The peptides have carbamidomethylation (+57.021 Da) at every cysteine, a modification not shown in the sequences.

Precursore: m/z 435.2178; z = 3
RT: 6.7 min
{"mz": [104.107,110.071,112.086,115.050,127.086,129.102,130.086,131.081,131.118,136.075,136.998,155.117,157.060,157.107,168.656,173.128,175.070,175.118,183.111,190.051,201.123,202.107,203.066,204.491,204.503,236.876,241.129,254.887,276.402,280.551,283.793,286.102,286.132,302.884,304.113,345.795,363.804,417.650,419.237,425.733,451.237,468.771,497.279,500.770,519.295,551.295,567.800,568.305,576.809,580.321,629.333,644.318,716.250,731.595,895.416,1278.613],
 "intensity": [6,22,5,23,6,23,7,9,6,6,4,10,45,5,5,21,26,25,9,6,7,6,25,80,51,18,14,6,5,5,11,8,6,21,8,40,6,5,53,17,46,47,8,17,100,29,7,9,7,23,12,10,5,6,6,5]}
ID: SDTVTRPGPAM[Oxidation]R
Assignment confidence: 0.90
Alternative assignments: none
Modified residues: oxidation on M11
Calculated mass: 1302.6350 Da
Precursor error: -2.7 ppm
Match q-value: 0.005
From protein: L-threonine aldolase (Tha1, Q6XPS7)
Order taken from the database: S1-D2, T5-R6, P7-M11
Fragment ions: 175.118 y1, 644.318 y6, 451.237 y8 2+, 500.770 y9 2+, 551.295 y10 2+, 203.066 b2, 304.113 b3, 157.107 y1-H2O, 580.321 y6-CH4SO, 419.237 y8-CH4SO 2+, 468.771 y9-CH4SO 2+, 519.295 y10-CH4SO 2+, 286.102 b3-H2O, 175.070 a2, 112.086 imm(R-NH3)

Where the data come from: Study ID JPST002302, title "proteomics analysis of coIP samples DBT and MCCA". Organism(s): Mus musculus. Sample conditions: genotype: wild type; treatment: anti-MCCA antibody pull-down. Digested with trypsin. The spectra come from Q Exactive, and fragmentation was by HCD.